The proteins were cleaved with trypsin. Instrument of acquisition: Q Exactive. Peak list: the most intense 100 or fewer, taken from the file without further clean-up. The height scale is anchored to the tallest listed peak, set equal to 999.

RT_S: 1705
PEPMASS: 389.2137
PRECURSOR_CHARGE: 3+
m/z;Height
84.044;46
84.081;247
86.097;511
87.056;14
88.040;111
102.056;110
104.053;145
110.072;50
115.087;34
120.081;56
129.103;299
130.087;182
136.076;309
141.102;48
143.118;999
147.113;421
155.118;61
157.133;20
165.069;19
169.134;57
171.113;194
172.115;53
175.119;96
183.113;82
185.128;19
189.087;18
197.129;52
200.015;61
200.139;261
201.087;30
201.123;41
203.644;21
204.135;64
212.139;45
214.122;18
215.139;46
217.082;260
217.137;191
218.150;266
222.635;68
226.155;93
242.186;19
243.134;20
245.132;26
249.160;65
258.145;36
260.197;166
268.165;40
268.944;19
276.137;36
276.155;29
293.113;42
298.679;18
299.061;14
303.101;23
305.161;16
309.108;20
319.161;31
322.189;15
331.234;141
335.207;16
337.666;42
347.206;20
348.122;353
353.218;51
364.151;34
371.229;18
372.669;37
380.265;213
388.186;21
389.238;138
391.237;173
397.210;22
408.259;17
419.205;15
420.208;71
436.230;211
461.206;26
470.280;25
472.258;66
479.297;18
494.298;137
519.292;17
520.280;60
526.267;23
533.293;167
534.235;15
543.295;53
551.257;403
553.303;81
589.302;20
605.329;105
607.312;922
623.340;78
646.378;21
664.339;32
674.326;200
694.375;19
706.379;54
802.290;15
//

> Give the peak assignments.
147.113: y1, 218.150: y2, 331.234: y3, 494.298: y4, 623.340: y5, 694.375: y6, 276.137: b2, 472.258: b4, 543.295: b5, 129.103: y1-H2O, 130.087: y1-NH3, 200.139: y2-H2O, 201.123: y2-NH3, 605.329: y5-H2O, 212.139: b2-CH4SO, 408.259: b4-CH4SO, 479.297: b5-CH4SO, 526.267: b5-NH3, 268.165: PVA internal, 364.151: AEY internal, 397.210: PVAE internal, 84.044: imm(E-H2O), 84.081: imm(K-NH3), 86.097: imm(L/I), 102.056: imm(E), 104.053: imm(M), 136.076: imm(Y)

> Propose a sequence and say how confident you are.
M[Oxidation]KPVAEYLAK - secure

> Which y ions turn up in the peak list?
y1, y2, y3, y4, y5 and y6.